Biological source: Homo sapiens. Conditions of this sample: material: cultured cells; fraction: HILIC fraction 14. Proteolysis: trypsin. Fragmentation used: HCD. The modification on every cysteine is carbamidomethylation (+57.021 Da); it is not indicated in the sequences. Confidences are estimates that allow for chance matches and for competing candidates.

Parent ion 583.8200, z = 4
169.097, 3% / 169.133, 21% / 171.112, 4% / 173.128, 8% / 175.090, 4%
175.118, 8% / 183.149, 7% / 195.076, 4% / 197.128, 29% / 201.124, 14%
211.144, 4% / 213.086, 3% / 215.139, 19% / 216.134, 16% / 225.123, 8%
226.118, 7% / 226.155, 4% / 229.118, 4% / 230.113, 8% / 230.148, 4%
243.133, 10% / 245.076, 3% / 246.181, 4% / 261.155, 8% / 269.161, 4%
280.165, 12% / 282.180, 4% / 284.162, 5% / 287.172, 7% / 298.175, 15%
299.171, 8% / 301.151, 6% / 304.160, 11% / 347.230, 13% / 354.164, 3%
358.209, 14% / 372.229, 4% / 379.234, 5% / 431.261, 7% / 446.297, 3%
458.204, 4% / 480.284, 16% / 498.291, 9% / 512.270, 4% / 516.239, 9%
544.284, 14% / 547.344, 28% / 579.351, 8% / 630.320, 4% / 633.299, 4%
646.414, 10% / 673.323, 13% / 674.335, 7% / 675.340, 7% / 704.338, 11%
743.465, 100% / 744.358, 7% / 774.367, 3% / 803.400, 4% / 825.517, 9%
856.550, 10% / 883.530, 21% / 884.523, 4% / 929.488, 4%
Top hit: SKAAWEAGKFGN(deam)EVIPVTVTVK
Estimated probability: 95%
PTMs: deamidation on N12; Chemical formula: C107H170N26O32; Mass error: +1.5 ppm; Intensity explained: 62%; Protein: Acetyl-CoA acetyltransferase, mitochondrial (ACAT1, P24752)
Fragment matches:
y7: 743.465
internal PV: 197.128
y5: 547.344
internal PV-CO: 169.133
y4-NH3(2+): 215.139
b2: 216.134
internal PVT: 298.175
b4: 358.209
internal VT: 201.124
b5: 544.284
y3: 347.230
b6: 673.323
internal PVT-H2O: 280.165
y8: 856.550
y6: 646.414
internal PVTVT: 498.291
internal VT-CO: 173.128
b3: 287.172
internal IP-CO: 183.149
b7: 744.358
internal IP: 211.144
internal EV: 229.118
b9: 929.488
y2: 246.181
internal AAWE: 458.204
y7(2+): 372.229
b3-H2O: 269.161
y4: 446.297
internal N(deam)E: 245.076